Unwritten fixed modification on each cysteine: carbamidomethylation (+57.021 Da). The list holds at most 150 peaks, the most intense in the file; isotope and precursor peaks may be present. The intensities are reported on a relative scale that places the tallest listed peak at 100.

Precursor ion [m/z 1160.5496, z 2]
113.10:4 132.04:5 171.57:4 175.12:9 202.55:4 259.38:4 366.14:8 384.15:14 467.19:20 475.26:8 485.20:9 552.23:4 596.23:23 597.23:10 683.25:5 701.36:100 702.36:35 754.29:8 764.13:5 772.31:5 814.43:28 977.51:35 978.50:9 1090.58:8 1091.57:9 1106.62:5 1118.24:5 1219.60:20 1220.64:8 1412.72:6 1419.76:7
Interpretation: [Gln->pyro-Glu]-QNSATESAESIEIYIPEAQTR
Reliability: 99%
PTMs: cyclisation to pyroglutamate on the N-terminus
Elemental formula: C98H154N26O39
Calculated monoisotopic mass: 2319.0866 Da
Intensity explained: 80%
Bonds covered: 10 of 20
Protein: Disks large-associated protein 1 (DLGAP1, O14490)
Position in protein: 956-976
Annotated peaks: 175.12 y1+, 366.14 b4-H2O+, 384.15 b4+, 467.19 b5-H2O+, 475.26 y4+, 485.20 b5+, 596.23 b6-H2O+, 597.23 b6-H2O+ isotope, 683.25 b7-H2O+, 701.36 y6+, 702.36 y6+ isotope, 754.29 b8-H2O+, 772.31 b8+, 814.43 y7+, 977.51 y8+, 1090.58 y9+, 1091.57 y9+ isotope, 1419.76 y12+

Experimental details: Sample from Homo sapiens. Conditions of this sample: run type: fraction series; material: post-mortem brain tissue; clinical group: dementia; fraction: ERLIC fraction 16. Digested with trypsin. The data were collected using HCD fragmentation.